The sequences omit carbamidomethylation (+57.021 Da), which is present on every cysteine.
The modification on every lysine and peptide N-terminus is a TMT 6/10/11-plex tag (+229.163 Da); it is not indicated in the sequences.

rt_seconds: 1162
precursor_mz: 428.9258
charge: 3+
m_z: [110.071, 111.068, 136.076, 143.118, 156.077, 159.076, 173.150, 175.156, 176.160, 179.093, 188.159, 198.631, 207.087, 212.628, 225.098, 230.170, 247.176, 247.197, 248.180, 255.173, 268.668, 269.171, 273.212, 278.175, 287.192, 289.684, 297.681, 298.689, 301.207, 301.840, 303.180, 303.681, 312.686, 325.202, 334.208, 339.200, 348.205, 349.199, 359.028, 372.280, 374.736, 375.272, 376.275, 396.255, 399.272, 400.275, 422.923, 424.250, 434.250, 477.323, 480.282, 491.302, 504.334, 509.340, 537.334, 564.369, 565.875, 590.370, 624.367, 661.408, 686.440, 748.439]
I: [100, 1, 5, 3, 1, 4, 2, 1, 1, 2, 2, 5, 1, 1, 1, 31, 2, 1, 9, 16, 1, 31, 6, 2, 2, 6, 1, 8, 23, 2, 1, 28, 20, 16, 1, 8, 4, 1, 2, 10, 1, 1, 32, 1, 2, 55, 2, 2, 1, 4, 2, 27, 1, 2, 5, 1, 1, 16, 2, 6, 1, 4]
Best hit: AVHSAVDK, 99%
Molecular formula: C51[13C]8H99N13[15N]2O16
Monoisotopic mass: 1283.7603 Da
Precursor error: -3.7 ppm
Intensity explained: 78%
Bonds covered: 7 of 7
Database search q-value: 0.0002
Protein: Kininogen-1 (kng1, I3JNT9)
Protein positions: 45-52
Protein's organism: Oreochromis niloticus
Measured neutral mass: 1283.756 Da
Order not fixed by the main ion series: none
Peaks accounted for: y1 = 376.275; y2 = 491.302; y3 = 590.370; y4 = 661.408; y5 = 748.439; b1 = 301.207; b2 = 400.275; b3 = 537.334; b3++ = 269.171; b4 = 624.367; b4++ = 312.686; b5++ = 348.205; y6-H2O++ = 434.250; b4-H2O++ = 303.681; b5-H2O++ = 339.200; a1 = 273.212; a2 = 372.280; a3 = 509.340; precursor-H2O+++ = 422.923; internal-SA = 159.076; internal-HS-H2O = 207.087; internal-HS = 225.098; immonium H = 110.071; tag ion = 230.170

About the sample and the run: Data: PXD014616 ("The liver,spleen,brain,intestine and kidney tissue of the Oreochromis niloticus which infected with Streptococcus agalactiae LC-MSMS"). Derived from Oreochromis niloticus niloticus. Sample conditions: fraction: 10. Digested with trypsin. Peptides were fragmented with HCD and the spectra were recorded on Q Exactive.